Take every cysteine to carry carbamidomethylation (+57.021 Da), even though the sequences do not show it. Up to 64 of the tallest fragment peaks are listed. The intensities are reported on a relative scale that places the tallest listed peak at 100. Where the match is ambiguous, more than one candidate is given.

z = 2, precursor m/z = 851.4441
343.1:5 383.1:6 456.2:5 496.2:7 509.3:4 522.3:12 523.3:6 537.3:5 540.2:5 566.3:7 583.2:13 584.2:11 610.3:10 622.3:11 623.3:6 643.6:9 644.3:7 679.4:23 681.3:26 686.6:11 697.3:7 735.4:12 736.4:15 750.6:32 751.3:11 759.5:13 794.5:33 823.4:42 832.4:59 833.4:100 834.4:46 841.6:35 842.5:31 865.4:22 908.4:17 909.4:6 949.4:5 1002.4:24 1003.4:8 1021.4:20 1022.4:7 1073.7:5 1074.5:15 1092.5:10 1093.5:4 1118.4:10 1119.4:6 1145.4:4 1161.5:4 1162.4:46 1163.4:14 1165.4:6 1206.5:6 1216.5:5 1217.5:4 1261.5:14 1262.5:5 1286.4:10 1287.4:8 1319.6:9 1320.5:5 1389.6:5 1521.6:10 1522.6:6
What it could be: {"LAQQVCHAIANISDR[Label:13C(6)]": 0.99}
Elemental formula: C64[13C]6H118N24O23S | Theoretical neutral mass: 1700.8724 Da | Matched intensity: 39% | Bonds covered: 11 of 14 | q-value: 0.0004 | Order not shown by the fragments: L1-A2, S13-D14
Peak labels: y3 at 383.1, y4 at 496.2, b5-H2O at 522.3, b5 at 540.2, y5 at 610.3, y11-H2O++ at 622.3, y6 at 681.3, y13++ at 759.5, y7 at 794.5, y8 at 865.4, b8 at 908.4, b8 13C at 909.4, y9 at 1002.4, b9 at 1021.4, b9 13C at 1022.4, b10-H2O at 1074.5, b10 at 1092.5, b10 13C at 1093.5, y10-NH3 at 1145.4, y10 at 1162.4, y10 13C at 1163.4, b11 at 1206.5, y11 at 1261.5, y11 13C at 1262.5, b12 at 1319.6, b12 13C at 1320.5, b14 at 1521.6, b14 13C at 1522.6

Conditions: Biological source: Homo sapiens. The sample: strain: 293T; material: cell lysate; extract: streptavidin affinity purification. Proteins were cut into peptides with trypsin. Data were collected on LTQ Orbitrap Velos. Low-resolution MS/MS; allow 0.5 m/z on fragment masses.